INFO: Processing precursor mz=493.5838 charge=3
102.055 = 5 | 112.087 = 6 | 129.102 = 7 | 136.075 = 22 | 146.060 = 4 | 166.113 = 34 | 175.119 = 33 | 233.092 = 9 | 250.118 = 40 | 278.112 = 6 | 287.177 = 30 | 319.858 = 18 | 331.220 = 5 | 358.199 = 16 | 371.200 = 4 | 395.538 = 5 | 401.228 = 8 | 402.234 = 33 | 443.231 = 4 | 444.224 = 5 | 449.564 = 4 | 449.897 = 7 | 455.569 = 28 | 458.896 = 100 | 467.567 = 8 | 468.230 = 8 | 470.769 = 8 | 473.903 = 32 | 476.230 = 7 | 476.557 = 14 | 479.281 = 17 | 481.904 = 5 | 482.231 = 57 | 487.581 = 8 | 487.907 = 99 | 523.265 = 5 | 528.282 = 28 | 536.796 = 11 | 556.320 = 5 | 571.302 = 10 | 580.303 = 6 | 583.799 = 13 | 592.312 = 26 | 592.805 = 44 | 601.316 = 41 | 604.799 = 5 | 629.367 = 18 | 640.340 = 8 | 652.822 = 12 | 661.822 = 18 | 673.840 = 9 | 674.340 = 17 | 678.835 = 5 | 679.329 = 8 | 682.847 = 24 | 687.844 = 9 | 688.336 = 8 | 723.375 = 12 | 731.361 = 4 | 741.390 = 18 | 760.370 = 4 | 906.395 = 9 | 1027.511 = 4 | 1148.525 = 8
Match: NYEDRVELERR, 0.99
PTMs: none
Chemical formula: C61H99N21O22
Calculated monoisotopic mass: 1477.7274 Da
Precursor mass error: +1.5 ppm
Intensity explained: 54%
Backbone bonds with an ion: 8 of 10
Taxon: Akkermansia muciniphila
Assignments: y1 175.119; y2 331.220; y2++ 166.113; y4++ 287.177; y6++ 401.228; y7++ 479.281; y8++ 536.796; y8+++ 358.199; y9++ 601.316; y10++ 682.847; y10+++ 455.569; b2 278.112; b7 906.395; b9 1148.525; y3-NH3 443.231; y4-NH3 556.320; y7-NH3++ 470.769; y8-NH3++ 528.282; y9-H2O++ 592.312; y9-NH3++ 592.805; y10-H2O++ 673.840; y10-NH3++ 674.340; a2 250.118; prec-H2O+++ 487.581; prec-NH3+++ 487.907; E immonium 102.055; R-NH3 immonium 112.087; Y immonium 136.075

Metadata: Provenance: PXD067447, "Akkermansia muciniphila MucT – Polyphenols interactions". The biological material was derived from Akkermansia muciniphila ATCC BAA-835. The sample: strain: MucT (ATCC BAA-835); material: cells; medium: basal medium; treatment: vehicle control; time: 21 h. Enzyme used for proteolysis: trypsin. Recorded with HCD fragmentation (instrument: Orbitrap Exploris 480).